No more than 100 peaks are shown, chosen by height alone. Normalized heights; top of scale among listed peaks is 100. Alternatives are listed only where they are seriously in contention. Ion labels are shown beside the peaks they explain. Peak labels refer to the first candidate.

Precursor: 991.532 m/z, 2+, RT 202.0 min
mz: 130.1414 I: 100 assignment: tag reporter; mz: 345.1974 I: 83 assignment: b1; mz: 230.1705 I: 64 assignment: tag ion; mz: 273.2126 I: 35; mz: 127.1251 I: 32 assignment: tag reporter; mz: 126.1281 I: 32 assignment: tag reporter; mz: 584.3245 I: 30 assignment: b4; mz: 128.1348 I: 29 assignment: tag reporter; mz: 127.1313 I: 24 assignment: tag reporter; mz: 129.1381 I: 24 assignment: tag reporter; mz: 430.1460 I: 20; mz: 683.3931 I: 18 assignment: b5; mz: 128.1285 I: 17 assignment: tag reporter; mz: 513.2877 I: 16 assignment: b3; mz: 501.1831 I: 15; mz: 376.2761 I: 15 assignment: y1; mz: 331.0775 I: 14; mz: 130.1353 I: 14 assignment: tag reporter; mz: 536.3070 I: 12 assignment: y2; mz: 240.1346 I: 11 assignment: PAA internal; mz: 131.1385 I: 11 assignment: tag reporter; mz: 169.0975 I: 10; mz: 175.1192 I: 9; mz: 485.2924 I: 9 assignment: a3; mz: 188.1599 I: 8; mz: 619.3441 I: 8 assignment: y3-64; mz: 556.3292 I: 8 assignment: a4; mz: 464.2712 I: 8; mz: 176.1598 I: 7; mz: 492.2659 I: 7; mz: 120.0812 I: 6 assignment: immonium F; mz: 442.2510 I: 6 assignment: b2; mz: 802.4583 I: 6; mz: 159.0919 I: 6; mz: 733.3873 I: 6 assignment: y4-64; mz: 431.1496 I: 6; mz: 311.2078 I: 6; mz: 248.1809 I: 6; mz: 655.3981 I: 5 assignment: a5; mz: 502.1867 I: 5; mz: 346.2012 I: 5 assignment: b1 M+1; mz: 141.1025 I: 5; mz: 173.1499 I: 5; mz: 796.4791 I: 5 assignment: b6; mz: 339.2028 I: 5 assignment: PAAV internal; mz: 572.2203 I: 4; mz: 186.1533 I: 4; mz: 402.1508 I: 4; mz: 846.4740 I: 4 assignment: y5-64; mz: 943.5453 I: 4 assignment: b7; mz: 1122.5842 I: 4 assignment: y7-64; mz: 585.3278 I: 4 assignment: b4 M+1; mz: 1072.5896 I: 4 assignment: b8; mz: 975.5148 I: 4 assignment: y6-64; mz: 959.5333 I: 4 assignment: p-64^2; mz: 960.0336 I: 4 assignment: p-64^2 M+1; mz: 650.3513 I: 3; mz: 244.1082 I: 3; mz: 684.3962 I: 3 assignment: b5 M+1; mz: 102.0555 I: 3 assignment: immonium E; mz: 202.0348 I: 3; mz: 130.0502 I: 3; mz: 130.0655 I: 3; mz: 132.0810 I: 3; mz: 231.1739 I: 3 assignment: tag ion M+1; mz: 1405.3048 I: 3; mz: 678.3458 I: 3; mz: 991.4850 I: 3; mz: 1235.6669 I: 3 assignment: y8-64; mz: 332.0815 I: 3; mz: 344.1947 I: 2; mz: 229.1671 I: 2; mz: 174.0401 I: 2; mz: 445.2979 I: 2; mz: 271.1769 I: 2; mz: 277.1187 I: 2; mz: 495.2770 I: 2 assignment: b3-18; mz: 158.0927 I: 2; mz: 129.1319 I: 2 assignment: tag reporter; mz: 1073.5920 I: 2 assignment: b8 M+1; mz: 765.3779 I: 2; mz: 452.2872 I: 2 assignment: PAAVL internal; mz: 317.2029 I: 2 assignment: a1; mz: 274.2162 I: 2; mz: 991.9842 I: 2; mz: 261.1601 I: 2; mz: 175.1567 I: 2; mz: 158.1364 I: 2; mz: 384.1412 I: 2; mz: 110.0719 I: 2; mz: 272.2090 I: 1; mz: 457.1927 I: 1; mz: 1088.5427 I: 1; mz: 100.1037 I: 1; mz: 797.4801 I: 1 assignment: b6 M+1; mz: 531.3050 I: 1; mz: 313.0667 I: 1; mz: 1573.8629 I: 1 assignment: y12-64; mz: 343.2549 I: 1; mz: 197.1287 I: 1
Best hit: (+229.16)-DPAAVLFEINM(+15.99)C(+57.02)K(+229.16) [98%]
Modified residues: a TMT 6/10/11-plex tag on the N-terminus, oxidation on M11, carbamidomethylation on C12 and a TMT 6/10/11-plex tag on K13
Theoretical neutral mass: 1981.0419 Da
Cleavages seen: 10 of 12
Protein match: Multifunctional fusion protein (rbcS, Q4G3F3)
Position in protein: 60-72
Protein's organism: Emiliania huxleyi

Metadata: Sample: Emiliania huxleyi. Enzyme: trypsin. Recorded with HCD fragmentation (instrument: Q Exactive HF).